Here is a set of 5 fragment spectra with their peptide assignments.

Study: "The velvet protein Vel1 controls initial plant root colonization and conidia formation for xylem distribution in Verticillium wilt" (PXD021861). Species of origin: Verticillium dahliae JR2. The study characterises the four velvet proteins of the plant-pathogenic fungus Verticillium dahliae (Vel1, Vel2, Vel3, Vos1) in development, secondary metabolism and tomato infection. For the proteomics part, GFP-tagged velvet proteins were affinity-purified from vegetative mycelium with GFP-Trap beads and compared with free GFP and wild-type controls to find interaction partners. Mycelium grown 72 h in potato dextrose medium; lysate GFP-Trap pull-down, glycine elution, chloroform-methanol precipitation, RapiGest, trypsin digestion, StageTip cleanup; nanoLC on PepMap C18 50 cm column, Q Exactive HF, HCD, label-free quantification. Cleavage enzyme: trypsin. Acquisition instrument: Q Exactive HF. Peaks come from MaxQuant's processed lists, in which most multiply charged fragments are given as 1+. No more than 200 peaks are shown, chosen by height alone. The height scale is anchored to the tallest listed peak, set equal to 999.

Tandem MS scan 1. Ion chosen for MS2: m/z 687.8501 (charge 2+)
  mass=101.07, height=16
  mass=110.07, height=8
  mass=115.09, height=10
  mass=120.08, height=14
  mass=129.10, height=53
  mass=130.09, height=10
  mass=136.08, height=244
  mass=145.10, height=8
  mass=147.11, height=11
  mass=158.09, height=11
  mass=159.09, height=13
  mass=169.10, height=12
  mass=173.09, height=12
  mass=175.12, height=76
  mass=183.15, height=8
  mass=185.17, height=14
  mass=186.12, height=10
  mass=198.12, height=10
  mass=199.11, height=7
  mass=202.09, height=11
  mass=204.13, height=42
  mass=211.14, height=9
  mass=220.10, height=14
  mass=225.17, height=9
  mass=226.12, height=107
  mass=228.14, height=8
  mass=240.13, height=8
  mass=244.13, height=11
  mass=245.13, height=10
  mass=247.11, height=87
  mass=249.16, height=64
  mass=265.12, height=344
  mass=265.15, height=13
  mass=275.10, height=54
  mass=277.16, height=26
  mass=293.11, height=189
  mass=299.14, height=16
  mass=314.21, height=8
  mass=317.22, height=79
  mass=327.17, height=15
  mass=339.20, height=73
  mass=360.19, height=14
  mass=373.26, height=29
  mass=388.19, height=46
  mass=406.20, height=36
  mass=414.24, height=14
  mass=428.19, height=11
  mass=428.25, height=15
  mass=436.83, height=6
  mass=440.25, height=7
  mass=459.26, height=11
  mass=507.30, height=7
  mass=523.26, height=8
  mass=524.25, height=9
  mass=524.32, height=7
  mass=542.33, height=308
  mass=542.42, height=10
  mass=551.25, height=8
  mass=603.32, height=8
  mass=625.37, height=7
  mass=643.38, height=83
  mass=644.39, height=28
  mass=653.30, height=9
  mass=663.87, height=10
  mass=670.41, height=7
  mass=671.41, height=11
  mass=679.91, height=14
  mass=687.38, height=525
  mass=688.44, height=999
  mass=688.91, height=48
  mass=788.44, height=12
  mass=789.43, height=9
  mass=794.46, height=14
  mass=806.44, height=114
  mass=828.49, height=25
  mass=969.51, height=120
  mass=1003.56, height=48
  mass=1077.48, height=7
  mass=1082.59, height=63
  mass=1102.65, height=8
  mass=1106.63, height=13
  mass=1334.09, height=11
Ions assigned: 101.07 imm(Q), 129.10 y1-H2O, 130.09 y1-NH3, 136.08 imm(Y), 147.11 y1, 186.12 y2-H2O, 198.12 int(PQ-CO), 204.13 y2, 226.12 int(PQ), 249.16 int(YL-CO), 265.12 a2, 275.10 b2-H2O, 277.16 int(YL), 293.11 b2, 317.22 y3, 339.20 int(PQI), 388.19 b3-H2O, 406.20 b3, 428.25 y4-NH3, 440.25 int(TPQI), 542.33 y5, 551.25 b4-H2O, 625.37 y6-H2O, 643.38 y6, 788.44 y7-H2O, 789.43 y7-NH3, 806.44 y7, 969.51 y8, 1082.59 y9
Proposed peptide: EYLYYTPQIGK
ID confidence: 0.99
Alternative assignments: none in contention
Mass error: -0.8 ppm
Protein: Sulfite oxidase (BJF96_g10197, A0A2J8CWI5)
Stretches of unproven order: E1-Y2, P7-Q8

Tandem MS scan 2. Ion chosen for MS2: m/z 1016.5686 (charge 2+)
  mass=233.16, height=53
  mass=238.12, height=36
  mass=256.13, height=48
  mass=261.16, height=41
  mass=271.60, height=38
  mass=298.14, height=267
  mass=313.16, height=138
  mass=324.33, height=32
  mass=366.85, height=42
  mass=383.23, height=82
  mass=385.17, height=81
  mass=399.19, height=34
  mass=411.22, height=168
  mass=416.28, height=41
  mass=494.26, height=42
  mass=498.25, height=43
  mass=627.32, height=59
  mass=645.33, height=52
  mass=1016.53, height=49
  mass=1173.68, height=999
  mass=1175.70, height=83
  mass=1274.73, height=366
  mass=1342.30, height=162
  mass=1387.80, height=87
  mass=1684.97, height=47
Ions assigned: 233.16 a2, 238.12 int(SPA-H2O), 256.13 int(SPA), 261.16 b2, 298.14 int(PAE), 385.17 int(SPAE), 411.22 int(PAEL), 416.28 y4, 627.32 b6-H2O, 645.33 b6, 1173.68 y11, 1274.73 y12, 1387.80 y13, 1684.97 y16
Proposed peptide: IFSPAELTPEFLSALLGVK
ID confidence: 0.90
Alternative assignments: none in contention
Mass error: -3.2 ppm
Stretches of unproven order: I1-F2, P4-E6, P9-L15, L16-K19

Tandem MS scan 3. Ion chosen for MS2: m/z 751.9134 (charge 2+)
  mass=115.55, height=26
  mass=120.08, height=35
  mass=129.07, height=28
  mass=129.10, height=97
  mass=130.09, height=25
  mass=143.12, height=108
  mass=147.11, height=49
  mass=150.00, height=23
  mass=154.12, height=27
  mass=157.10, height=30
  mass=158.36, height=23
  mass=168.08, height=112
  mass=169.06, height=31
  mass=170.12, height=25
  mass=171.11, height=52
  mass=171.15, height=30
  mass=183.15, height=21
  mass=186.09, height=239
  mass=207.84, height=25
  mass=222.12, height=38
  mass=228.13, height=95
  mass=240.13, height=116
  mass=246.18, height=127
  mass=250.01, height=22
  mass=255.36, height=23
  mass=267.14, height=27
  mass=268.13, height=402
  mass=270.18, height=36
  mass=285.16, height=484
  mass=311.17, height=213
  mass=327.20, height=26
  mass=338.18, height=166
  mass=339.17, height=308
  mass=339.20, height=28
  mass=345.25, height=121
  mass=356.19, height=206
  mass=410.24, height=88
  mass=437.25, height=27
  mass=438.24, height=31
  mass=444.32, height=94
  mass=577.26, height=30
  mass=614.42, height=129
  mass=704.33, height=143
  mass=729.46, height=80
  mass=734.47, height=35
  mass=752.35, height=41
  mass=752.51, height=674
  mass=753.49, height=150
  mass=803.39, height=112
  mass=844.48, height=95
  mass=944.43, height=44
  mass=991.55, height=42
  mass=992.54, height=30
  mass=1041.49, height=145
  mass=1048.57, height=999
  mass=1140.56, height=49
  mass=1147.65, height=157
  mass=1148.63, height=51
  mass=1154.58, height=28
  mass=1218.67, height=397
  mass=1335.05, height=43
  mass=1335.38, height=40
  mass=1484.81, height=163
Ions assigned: 120.08 imm(F), 129.10 y1-H2O, 130.09 y1-NH3, 143.12 int(VA-CO), 147.11 y1, 157.10 int(GV), 168.08 b2-H2O, 169.06 b2-NH3, 171.11 int(VA), 186.09 b2, 228.13 int(GVA), 246.18 y2, 267.14 b3-H2O, 268.13 b3-NH3, 270.18 int(VAV), 285.16 b3, 338.18 b4-H2O, 339.17 b4-NH3, 345.25 y3, 356.19 b4, 437.25 b5-H2O, 438.24 b5-NH3, 444.32 y4, 614.42 y6, 729.46 y7, 844.48 y8, 991.55 y9, 1041.49 b11-H2O, 1048.57 y10, 1140.56 b12-H2O, 1147.65 y11, 1218.67 y12
Proposed peptide: QGVAVGFDDGLVVVK
ID confidence: 0.99
Alternative assignments: none in contention
Mass error: -1.2 ppm
Protein: Coatomer subunit beta' (BJF96_g3590, A0A2J8CRP9)
Stretches of unproven order: Q1-G2, G10-L11

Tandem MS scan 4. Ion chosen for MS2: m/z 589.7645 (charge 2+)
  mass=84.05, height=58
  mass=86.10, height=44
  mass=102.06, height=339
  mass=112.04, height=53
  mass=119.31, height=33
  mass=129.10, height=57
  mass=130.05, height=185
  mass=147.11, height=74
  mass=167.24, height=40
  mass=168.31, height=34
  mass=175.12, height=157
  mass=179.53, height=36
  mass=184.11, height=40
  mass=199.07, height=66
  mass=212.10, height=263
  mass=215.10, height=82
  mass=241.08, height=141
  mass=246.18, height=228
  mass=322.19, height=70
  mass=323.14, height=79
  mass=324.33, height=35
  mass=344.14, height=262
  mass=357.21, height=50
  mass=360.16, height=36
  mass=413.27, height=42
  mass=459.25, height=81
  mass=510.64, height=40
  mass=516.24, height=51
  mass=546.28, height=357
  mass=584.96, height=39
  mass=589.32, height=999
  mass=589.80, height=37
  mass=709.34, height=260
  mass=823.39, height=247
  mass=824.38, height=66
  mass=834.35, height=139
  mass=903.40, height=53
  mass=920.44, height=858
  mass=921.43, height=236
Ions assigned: 84.05 imm(E-H2O), 102.06 a1, 130.05 b1, 175.12 y1, 184.11 int(PN-CO), 212.10 int(PN), 241.08 b2-H2O, 322.19 y2, 459.25 y3, 516.24 y8-H2O²⁺, 546.28 y4, 709.34 y5, 823.39 y6, 920.44 y7
Proposed peptide: [+42.0106]-SEPNYSHFR
ID confidence: 0.99
Alternative assignments: none in contention
Mass error: -0.7 ppm
Protein: Eukaryotic translation initiation factor 2 subunit alpha (BJF96_g7903, A0A2J8BVP1)
Stretches of unproven order: none

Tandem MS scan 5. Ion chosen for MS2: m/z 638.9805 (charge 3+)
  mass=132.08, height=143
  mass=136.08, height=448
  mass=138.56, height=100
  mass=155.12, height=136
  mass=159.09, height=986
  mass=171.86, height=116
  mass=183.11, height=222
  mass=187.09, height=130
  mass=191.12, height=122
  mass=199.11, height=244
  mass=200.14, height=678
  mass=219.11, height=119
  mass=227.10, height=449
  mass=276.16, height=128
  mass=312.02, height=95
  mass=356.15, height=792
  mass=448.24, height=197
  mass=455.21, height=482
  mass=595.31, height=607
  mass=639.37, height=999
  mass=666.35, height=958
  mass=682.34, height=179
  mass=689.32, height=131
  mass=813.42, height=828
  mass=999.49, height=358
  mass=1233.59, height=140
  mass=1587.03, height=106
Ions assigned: 136.08 imm(Y), 159.09 imm(W), 191.12 int(FA-CO), 199.11 int(PE-CO), 200.14 a2, 219.11 int(FA), 227.10 int(PE), 276.16 y2, 356.15 int(PEE), 448.24 y4, 455.21 int(PEEV), 595.31 y5, 666.35 y6, 682.34 b6, 689.32 int(PEEVYA), 813.42 y7, 999.49 y8, 1233.59 y10
Proposed peptide: NLPEEVYAWFAFATEK
ID confidence: 0.90
Alternative assignments: none in contention
Mass error: -0.2 ppm
Protein: 5-methyltetrahydropteroyltriglutamate--homocysteine S-methyltransferase (BJF96_g7492, A0A2J8FR33)
Stretches of unproven order: N1-V6, Y7-A8, A13-T14, E15-K16